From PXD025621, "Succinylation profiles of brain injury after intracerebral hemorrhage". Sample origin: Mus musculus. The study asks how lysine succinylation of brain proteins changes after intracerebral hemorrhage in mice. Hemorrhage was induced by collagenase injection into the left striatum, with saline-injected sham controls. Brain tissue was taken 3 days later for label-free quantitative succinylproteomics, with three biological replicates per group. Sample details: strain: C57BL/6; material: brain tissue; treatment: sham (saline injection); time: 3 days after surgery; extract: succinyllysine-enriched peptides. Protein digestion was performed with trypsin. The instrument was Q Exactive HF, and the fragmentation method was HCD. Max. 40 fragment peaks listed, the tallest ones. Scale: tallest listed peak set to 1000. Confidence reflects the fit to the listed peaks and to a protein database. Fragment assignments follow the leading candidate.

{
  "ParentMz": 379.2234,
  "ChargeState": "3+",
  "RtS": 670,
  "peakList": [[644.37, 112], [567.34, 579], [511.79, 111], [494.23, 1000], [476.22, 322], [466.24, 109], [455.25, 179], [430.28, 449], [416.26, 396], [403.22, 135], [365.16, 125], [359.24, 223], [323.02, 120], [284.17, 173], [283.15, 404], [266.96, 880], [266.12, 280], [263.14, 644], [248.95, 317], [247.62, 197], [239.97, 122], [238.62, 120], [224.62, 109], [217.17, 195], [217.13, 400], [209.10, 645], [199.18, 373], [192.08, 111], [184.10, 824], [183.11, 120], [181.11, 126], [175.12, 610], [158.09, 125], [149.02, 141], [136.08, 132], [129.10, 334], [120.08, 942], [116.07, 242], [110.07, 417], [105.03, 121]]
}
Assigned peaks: y1 +R (175.12), y3 +AL (359.24), y4 +A (430.28), y5 +H (567.34), y5 2+ (284.17), y7 2+ +NK[Succinyl] (455.25), y8 2+ +L (511.79), y1-NH3 (158.09), a2 (199.18), H immonium (110.07)
Potential peptides:
1. LLNK[Succinyl]HAALR (0.99)
PTMs: succinylation on K4 | Formula: C50H86N16O14 | Calculated mass: 1134.6509 Da | Error: -2.3 ppm | Matched intensity: 25% | Backbone bonds with an ion: 6 of 8 | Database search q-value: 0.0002 | Neutral mass: 1134.648 Da